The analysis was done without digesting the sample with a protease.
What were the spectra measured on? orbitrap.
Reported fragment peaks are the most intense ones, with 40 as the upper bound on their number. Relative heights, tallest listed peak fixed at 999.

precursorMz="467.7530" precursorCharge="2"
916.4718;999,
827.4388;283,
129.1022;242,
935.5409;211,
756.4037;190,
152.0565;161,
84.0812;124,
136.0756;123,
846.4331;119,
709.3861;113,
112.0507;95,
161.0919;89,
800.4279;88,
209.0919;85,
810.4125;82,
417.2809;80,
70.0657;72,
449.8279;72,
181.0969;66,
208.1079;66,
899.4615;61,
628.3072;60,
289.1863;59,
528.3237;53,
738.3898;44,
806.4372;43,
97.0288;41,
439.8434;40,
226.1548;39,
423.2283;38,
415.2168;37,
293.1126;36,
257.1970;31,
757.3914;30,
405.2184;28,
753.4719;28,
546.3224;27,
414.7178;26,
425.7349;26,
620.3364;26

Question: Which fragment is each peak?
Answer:
m/z 161.09: y2 +AA
m/z 289.19: y3 +K
m/z 417.28: y4 +K
m/z 546.32: y5 +E
m/z 709.39: y6 +Y
m/z 806.44: y7 +P
m/z 423.23: b7^2
m/z 208.11: b2-H2O
m/z 209.09: b2-NH3
m/z 628.31: b5-H2O
m/z 756.40: b6-H2O
m/z 757.39: b6-NH3
m/z 827.44: b7-H2O
m/z 414.72: b7-NH3^2
m/z 70.07: imm. P
m/z 84.08: imm. K-NH3
m/z 136.08: imm. Y

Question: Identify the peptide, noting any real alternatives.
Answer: QPYEKKAA - 0.99

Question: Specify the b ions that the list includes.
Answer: b7.

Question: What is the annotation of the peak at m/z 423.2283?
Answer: m/z 423.2283, ion b7^2, the first 7 residues (QPYEKKA), charge 2+.